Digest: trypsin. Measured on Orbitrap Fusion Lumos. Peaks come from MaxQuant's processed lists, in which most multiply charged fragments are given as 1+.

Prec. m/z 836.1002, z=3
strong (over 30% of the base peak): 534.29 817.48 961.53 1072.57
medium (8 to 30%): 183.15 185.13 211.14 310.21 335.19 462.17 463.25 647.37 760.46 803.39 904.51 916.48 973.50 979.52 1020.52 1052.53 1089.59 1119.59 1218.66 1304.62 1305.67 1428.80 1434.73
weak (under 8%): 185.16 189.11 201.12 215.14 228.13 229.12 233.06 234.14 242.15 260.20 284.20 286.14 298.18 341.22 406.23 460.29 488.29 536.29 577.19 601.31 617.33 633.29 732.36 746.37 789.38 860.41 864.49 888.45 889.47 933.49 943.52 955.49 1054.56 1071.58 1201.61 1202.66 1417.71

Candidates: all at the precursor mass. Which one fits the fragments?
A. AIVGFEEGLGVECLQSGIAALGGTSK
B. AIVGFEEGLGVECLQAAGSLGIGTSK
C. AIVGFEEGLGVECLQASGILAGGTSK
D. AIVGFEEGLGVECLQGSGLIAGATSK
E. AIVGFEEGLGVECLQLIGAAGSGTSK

D
Matched b and y ions: 21 for A, 20 for B, 20 for C, 26 for D and 20 for E.

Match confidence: 99%
Fragment matches:
ion	m/z
y2	234.14
y3	335.19
y4	406.23
y5	463.25
y6	534.29
y7	647.37
y8	760.46
y9	817.48
y10	904.51
y11	961.53
y12	1089.59
y14	1305.67
y15	1434.73
b2	185.13
b3	284.20
b4	341.22
b5	488.29
b6	617.33
b7	746.37
b8	803.39
b9	916.48
b10	973.50
b11	1072.57
b12	1201.61
b13	1304.62
b14	1417.71
y11-H2O	943.52
y12-H2O	1071.58
y12-H2O++	536.29
b10-H2O	955.49
b11-H2O	1054.56
a5	460.29
internal VE-CO	201.12
internal GLG	228.13
internal VE	229.12
internal EC	233.06
internal LQ	242.15
internal GVE	286.14